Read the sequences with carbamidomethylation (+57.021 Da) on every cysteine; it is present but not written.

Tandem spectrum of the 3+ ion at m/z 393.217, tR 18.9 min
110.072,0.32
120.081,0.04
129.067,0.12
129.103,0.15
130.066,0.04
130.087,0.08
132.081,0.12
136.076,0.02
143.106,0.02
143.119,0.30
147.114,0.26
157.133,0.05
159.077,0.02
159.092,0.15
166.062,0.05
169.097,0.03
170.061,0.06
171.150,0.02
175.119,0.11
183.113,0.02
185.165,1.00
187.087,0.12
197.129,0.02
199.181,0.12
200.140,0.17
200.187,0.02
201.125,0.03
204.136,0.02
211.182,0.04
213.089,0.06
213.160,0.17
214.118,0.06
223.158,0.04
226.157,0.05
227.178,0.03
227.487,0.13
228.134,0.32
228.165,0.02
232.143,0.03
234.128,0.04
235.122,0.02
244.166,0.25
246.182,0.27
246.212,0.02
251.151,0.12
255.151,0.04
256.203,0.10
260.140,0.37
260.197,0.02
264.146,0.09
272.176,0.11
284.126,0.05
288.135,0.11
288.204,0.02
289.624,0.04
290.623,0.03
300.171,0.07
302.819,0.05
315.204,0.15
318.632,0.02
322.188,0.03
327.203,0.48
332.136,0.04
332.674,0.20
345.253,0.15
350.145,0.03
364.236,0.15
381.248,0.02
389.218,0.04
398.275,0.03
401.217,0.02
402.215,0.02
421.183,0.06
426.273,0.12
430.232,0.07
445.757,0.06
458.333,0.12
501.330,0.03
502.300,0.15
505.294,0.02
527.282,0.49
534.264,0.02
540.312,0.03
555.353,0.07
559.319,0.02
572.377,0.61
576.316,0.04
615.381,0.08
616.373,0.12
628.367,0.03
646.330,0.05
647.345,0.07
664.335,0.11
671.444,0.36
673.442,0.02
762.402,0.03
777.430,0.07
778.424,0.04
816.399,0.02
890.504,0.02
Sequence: TWLLHPDAPK [99%]
Elemental formula: C56H84N14O14
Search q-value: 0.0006
Stretches of unproven order: T1-W2
Peaks accounted for:
m/z 110.072: imm. H
m/z 129.103: y1-H2O
m/z 130.087: y1-NH3
m/z 147.114: y1
m/z 159.092: imm. W
m/z 226.157: y2-H2O
m/z 244.166: y2
m/z 260.140: a2
m/z 264.146: y5²⁺
m/z 284.126: int. PDA
m/z 288.135: b2
m/z 315.204: y3
m/z 332.674: y6²⁺
m/z 350.145: int. HPD
m/z 364.236: int. LLH
m/z 389.218: y7²⁺
m/z 401.217: b3
m/z 421.183: int. HPDA
m/z 430.232: y4
m/z 445.757: y8²⁺
m/z 527.282: y5
m/z 646.330: y6-H2O
m/z 664.335: y6
m/z 777.430: y7
m/z 890.504: y8

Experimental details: Proteins were proteolysed with trypsin. Fragmentation: HCD; instrument: Q Exactive HF.